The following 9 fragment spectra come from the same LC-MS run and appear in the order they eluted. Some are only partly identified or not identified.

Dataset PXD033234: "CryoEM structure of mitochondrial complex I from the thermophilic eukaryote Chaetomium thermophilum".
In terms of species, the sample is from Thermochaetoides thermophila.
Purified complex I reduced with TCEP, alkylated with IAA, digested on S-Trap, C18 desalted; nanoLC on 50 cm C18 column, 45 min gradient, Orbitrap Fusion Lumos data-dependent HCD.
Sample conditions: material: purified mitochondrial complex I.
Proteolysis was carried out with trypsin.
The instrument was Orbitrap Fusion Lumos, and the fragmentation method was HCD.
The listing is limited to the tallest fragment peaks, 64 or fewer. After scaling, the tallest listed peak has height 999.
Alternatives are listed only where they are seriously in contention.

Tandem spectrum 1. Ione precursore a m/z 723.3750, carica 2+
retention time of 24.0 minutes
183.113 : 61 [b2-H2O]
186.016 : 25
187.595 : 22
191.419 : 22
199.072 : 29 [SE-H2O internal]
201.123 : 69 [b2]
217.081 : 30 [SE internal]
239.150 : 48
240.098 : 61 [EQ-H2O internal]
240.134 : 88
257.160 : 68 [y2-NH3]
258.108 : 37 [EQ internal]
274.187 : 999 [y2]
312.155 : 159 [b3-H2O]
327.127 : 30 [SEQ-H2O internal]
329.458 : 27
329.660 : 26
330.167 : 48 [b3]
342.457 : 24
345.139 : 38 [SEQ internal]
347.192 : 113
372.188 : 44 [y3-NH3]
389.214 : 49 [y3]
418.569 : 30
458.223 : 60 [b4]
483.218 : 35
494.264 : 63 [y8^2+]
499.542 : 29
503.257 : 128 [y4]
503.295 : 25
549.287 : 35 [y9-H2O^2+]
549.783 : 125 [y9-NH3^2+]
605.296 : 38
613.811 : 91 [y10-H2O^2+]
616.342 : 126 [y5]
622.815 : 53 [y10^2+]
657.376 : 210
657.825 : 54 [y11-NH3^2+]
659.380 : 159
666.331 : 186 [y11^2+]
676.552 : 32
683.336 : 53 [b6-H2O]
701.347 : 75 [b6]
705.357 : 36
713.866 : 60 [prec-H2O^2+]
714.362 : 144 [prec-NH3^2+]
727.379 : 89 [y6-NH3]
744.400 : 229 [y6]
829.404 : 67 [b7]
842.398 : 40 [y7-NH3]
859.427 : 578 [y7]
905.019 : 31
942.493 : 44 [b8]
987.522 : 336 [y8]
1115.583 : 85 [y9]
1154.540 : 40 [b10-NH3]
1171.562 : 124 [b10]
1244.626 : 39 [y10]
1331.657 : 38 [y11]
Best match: LSEQKDQLNDVR as its M+1 isotope
Confidence: 0.99
Other possibilities: none in contention
Formula: C59H101N19O23 | Bond coverage: 10 of 11 | Source protein: Uncharacterized protein (CTHT_0033720, G0S5V1)

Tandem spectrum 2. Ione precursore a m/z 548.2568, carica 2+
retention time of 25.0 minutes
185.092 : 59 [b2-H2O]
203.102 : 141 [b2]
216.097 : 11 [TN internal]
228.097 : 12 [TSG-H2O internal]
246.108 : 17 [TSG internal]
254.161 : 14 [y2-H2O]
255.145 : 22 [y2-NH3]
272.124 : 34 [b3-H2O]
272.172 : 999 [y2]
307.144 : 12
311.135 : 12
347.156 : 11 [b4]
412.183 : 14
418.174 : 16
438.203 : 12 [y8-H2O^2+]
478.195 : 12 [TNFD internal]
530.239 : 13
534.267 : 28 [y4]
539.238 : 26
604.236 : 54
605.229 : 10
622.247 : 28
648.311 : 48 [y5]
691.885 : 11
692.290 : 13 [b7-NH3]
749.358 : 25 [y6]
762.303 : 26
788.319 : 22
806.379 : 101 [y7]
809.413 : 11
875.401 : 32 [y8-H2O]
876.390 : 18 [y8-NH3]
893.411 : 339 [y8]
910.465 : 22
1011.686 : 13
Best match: TTSGTNFDPR
Confidence: 0.99
Other possibilities: none in contention
Formula: C45H70N14O18 | Mass error: -0.2 ppm | Bond coverage: 6 of 9 | Source protein: Mmc1 C-terminal domain-containing protein (CTHT_0065250, G0SG69)

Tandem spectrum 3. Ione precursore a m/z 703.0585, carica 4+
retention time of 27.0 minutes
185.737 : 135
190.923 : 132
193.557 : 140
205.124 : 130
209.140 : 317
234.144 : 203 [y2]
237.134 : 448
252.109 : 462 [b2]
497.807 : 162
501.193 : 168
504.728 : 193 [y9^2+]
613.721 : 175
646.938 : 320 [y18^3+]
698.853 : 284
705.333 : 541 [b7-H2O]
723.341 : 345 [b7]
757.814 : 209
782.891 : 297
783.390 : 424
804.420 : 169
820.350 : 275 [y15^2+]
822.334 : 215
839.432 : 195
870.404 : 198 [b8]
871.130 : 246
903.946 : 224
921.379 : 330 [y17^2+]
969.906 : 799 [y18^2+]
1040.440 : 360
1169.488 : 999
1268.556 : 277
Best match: NHPLSSSFPSDAQTTDDDKDDETASK as its M+1 isotope
Confidence: 0.90
Other possibilities: none in contention
Formula: C114H174N32O51 | Bond coverage: 7 of 25 | Source protein: ATP-dependent 6-phosphofructokinase (CTHT_0014530, G0S1R4)

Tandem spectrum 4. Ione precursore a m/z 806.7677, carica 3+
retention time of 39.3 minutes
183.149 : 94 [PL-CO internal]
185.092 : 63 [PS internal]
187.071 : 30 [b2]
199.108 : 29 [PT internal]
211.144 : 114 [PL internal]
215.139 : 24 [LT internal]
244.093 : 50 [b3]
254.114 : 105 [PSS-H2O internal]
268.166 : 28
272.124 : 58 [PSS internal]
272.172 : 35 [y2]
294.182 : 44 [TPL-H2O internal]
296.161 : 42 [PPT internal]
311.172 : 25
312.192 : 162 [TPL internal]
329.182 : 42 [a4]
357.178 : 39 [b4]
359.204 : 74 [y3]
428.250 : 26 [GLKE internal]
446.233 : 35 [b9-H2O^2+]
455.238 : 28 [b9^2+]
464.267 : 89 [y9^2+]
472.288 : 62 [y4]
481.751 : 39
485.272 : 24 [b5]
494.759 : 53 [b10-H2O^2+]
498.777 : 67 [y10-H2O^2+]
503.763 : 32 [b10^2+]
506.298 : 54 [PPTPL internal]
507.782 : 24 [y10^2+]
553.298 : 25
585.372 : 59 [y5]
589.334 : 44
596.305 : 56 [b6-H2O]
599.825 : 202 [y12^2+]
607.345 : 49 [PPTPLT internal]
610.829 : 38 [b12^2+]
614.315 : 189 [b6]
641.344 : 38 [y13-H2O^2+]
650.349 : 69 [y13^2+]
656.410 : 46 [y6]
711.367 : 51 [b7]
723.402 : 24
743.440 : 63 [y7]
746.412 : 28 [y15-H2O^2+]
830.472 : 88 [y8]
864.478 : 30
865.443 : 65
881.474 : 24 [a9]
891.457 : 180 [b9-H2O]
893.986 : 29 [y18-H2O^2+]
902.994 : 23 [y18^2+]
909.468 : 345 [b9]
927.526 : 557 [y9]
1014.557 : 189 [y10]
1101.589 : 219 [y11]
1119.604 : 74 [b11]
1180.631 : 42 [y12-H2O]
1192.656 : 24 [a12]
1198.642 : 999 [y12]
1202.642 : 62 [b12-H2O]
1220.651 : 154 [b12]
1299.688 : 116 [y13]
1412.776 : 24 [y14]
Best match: AN(deam)GLKEPPTPLTPSSPSSALLSPR
Confidence: 0.98
Other possibilities: none in contention
Formula: C106H176N28O36 | Mass error: +0.4 ppm | Bond coverage: 20 of 23 | Source protein: Putative lipid-binding protein (CTHT_0056130, G0SC68)

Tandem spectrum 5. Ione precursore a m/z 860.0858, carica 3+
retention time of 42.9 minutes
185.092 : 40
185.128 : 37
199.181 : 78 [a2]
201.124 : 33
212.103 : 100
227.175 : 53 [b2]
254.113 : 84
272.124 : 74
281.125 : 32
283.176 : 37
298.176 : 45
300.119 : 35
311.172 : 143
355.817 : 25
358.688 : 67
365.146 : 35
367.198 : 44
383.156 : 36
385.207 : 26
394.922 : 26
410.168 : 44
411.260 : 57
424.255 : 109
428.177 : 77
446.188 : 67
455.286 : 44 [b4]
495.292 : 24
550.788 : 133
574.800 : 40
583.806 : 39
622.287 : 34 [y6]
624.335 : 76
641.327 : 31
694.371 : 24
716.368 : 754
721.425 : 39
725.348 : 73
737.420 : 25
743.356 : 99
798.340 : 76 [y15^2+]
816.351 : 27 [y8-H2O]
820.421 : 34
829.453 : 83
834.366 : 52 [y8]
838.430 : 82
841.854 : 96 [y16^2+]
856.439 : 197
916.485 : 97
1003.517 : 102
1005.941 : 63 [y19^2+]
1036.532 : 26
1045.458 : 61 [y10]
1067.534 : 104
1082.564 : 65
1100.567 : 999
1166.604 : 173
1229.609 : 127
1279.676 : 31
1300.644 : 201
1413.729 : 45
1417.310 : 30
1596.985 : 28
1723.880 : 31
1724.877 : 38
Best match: LLLDISQLSPSDNHPNPN(deam)GGETMK
Confidence: 0.85
Other possibilities: none in contention
Formula: C109H176N30O40S | Mass error: -1.0 ppm | Bond coverage: 8 of 23 | Source protein: Methyltransferase type 11 domain-containing protein (CTHT_0062290, G0SE37)

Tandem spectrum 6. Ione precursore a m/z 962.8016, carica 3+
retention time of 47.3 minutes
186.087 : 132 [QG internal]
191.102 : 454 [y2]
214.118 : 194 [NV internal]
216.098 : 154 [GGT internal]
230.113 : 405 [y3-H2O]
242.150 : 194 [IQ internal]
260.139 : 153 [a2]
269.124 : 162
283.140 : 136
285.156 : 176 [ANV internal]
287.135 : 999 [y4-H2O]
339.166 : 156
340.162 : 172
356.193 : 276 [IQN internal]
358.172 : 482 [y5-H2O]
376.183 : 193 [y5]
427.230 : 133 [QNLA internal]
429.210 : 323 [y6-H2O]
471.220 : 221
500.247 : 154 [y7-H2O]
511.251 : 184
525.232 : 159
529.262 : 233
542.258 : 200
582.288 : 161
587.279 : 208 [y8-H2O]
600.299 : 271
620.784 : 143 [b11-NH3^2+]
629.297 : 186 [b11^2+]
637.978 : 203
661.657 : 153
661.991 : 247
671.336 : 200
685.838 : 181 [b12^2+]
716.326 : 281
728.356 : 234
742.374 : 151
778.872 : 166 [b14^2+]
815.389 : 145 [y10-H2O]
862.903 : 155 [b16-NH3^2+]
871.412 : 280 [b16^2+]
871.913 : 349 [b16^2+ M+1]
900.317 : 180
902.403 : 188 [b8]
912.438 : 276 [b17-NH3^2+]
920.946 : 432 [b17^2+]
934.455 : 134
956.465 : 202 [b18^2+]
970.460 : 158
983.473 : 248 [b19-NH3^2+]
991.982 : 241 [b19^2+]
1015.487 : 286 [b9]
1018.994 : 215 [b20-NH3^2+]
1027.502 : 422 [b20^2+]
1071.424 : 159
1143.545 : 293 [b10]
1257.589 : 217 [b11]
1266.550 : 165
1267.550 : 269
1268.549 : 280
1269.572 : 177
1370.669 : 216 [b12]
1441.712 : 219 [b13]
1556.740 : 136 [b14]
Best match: WTN(deam)GKQGEIQNLADANVAAAVESAAAGGTA
Confidence: 0.90
Other possibilities: none in contention
Formula: C121H192N36O46 | Mass error: +1.3 ppm | Bond coverage: 14 of 29 | Source protein: Cytochrome b-c1 complex subunit 2, mitochondrial (CTHT_0007240, G0RYM7)

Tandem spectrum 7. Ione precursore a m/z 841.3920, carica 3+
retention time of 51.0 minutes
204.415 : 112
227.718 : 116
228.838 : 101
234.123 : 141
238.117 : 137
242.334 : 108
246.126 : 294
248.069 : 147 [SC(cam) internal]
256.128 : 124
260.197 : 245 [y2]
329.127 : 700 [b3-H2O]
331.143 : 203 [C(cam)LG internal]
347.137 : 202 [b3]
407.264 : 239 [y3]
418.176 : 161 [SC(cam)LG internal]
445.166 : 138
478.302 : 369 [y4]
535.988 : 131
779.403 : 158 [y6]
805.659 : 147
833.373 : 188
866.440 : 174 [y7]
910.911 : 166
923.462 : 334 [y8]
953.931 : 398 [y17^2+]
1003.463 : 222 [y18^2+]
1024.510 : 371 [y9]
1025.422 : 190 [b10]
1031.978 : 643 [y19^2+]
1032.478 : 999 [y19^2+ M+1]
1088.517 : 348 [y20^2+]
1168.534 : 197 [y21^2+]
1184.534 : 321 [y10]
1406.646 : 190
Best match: VSC(cam)LGVSNDAISLC(cam)TGSWDAFLK plus a sodium ion in place of a proton (+21.982 Da), site not determined
Confidence: 0.90
Other possibilities: none in contention
Source protein: G protein beta subunit-like protein (CTHT_0026600, G0S6L1)

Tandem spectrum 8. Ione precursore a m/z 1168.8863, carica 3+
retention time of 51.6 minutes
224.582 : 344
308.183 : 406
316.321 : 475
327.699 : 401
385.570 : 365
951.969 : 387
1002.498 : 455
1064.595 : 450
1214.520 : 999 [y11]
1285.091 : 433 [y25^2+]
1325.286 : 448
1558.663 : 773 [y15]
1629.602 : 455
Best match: LTQQGLFFPMDPSPTATIGGMVSTNC(cam)SGTNAFR as its M+1 isotope
Confidence: 0.60
Other possibilities: none in contention

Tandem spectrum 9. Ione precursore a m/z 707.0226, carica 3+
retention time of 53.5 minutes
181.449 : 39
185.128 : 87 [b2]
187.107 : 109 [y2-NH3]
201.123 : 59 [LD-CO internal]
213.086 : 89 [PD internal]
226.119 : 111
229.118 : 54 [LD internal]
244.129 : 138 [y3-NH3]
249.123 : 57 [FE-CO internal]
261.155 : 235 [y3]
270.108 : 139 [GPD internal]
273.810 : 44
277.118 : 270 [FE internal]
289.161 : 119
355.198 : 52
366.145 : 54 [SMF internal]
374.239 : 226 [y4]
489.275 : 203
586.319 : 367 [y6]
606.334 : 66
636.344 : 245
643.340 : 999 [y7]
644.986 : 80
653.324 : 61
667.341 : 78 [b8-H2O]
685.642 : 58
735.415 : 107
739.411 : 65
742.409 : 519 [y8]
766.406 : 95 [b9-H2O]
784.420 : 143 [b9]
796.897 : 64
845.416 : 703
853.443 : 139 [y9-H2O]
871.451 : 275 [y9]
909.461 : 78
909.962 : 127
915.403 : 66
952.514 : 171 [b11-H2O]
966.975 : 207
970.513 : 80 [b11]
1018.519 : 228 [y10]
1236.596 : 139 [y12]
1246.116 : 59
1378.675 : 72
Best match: LATGGLDGVVSMFEVGPDLGGK
Confidence: 0.90
Other possibilities: none in contention
Formula: C93H151N23O31S | Mass error: -9.8 ppm | Bond coverage: 11 of 21